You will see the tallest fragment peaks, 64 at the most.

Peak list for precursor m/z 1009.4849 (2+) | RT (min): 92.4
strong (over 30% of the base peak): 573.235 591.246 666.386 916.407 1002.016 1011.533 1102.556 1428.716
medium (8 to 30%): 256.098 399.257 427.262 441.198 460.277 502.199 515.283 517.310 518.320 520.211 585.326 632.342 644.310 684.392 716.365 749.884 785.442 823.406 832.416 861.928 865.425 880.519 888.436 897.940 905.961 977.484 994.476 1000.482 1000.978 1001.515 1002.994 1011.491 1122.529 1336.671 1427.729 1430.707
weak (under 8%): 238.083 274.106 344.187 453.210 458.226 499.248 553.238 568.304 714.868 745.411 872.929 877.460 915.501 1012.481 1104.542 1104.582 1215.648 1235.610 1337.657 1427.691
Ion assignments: y5 = 517.310 | y6 = 632.342 | y7 = 745.411 | y10 = 1102.556 | y11 = 1215.648 | y13 = 1427.729 | y14^2+ = 749.884 | y15^2+ = 823.406 | y16^2+ = 872.929 | b3 = 274.106 | b5 = 520.211 | b6 = 591.246 | b9 = 916.407 | b5-H2O = 502.199 | b6-H2O = 573.235 | p-CH4SO^2+ = 977.484 | p-H2O^2+ = 1000.482 | p-NH3^2+ = 1000.978
Best hit: N(deam)GTVM(ox)APDLPEMLDLAGTR
Reliability: confident
Next best: n/a
Explained intensity: 40% | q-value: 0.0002 | Source protein: Microtubule-associated protein 2 (MAP2, P11137) | Order not fixed by the main ion series: N1-T3, P7-D8, P10-M12, L15-R19

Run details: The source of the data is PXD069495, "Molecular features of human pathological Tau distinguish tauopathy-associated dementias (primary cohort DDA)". Sample source (organism): Homo sapiens. Sample details: material: cerebral cortex; clinical group: chronic traumatic encephalopathy; extract: sarkosyl-insoluble fraction. The digesting enzyme was trypsin. Instrument of acquisition: timsTOF Pro.